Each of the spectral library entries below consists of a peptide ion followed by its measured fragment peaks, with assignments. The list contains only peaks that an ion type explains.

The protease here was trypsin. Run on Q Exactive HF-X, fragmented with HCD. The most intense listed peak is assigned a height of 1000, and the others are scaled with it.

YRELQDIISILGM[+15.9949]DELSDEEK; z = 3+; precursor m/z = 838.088
(129.104, 98) (y1-H2O)
(130.088, 69) (y1-NH3)
(136.078, 115) (imm(Y))
(147.115, 171) (y1)
(173.131, 143) (internal-IS-CO)
(183.115, 88) (internal-IS-H2O)
(199.183, 95) (internal-II-CO)
(201.126, 259) (internal-IS)
(227.178, 63) (internal-II)
(229.121, 84) (internal-DI)
(244.096, 64) (internal-QD)
(258.148, 73) (y2-H2O)
(263.073, 175) (internal-M[+15.9949]D)
(276.159, 125) (y2)
(296.201, 98) (internal-IIS-H2O)
(314.211, 66) (internal-IIS)
(320.095, 59) (internal-GM[+15.9949]D)
(387.193, 75) (y3-H2O)
(403.200, 180) (b6 2+)
(405.203, 108) (y3)
(459.742, 264) (b7 2+)
(516.287, 117) (b8 2+)
(520.231, 169) (y4)
(550.797, 427) (b9-H2O 2+)
(559.803, 244) (b9 2+)
(607.258, 371) (y5)
(641.287, 138) (y11 2+)
(641.787, 141) (y11 2+ isotope)
(690.367, 119) (b5)
(720.349, 211) (y6)
(805.393, 548) (b6)
(849.391, 158) (y7)
(918.478, 530) (b7)
(964.422, 269) (y8)
(1031.565, 283) (b8)
(1047.461, 79) (y9-CH4SO)
(1100.586, 592) (b9-H2O)
(1104.481, 437) (y10-CH4SO)
(1111.457, 165) (y9)
(1118.599, 346) (b9)
(1168.481, 1000) (y10)
(1203.689, 114) (a10)
(1217.566, 124) (y11-CH4SO)
(1231.683, 335) (b10)
(1281.566, 373) (y11)
(1344.767, 120) (b11)
(1481.693, 92) (y13)
(1482.694, 95) (y13 isotope)
Match confidence: 99%

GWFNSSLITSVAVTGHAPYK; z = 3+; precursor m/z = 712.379
(110.073, 48) (imm(H))
(120.083, 450) (imm(F))
(129.104, 120) (y1-H2O)
(136.077, 94) (imm(Y))
(143.120, 54) (internal-VA-CO)
(147.115, 111) (y1)
(159.079, 55) (internal-TG)
(159.094, 166) (imm(W))
(171.115, 56) (internal-VA)
(187.147, 111) (internal-IT-CO)
(201.126, 84) (internal-SL)
(202.085, 59) (internal-NS)
(215.142, 147) (internal-IT)
(216.116, 637) (a2)
(244.111, 1000) (b2)
(262.121, 105) (internal-FN)
(270.149, 73) (internal-SSL-H2O)
(288.159, 49) (internal-SSL)
(359.196, 52) (internal-TSVA)
(391.177, 56) (b3)
(402.205, 63) (internal-NSSL)
(407.233, 219) (y3)
(478.274, 92) (y4)
(615.837, 77) (y12 2+)
(616.338, 77) (y12 2+ isotope)
(672.363, 192) (y6)
(728.918, 47) (y14 2+)
(772.441, 59) (y15 2+)
(773.404, 256) (y7)
(815.950, 65) (y16 2+)
(872.478, 165) (y8)
(938.001, 51) (y18-NH3 2+)
(943.511, 331) (y9)
(946.512, 79) (y18 2+)
(1042.578, 128) (y10)
(1129.615, 192) (y11)
(1212.638, 51) (y12-H2O)
(1230.666, 323) (y12)
(1343.756, 136) (y13)
Match confidence: 99%